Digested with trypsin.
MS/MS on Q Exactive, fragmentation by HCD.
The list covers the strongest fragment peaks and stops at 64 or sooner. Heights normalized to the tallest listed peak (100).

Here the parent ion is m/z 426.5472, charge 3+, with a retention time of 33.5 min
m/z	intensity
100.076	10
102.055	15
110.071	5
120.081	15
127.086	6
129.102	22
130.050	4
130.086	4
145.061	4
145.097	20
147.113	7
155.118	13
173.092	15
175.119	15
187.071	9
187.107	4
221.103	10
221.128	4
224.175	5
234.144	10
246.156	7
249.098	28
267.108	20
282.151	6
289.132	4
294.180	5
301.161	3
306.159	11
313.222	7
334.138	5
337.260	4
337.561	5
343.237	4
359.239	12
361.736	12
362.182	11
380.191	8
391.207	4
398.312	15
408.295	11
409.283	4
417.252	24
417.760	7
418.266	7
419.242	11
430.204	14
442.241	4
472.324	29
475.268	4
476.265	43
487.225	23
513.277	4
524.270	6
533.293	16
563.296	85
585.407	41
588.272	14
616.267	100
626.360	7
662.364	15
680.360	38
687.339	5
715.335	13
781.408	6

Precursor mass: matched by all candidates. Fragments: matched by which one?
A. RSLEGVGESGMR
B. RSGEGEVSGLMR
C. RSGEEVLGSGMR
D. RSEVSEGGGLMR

B
The b and y ion matches total 2 for A, 12 for B, 4 for C and 6 for D.

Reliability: 0.99
Assigned peaks: y1 = 175.119 | y2 = 306.159 | y3 = 419.242 | y4 = 476.265 | y5 = 563.296 | y5^2 = 282.151 | y6 = 662.364 | b3 = 301.161 | b4 = 430.204 | b5 = 487.225 | b6 = 616.267 | b7 = 715.335 | y2-NH3 = 289.132 | a6 = 588.272 | a7 = 687.339 | E immonium = 102.055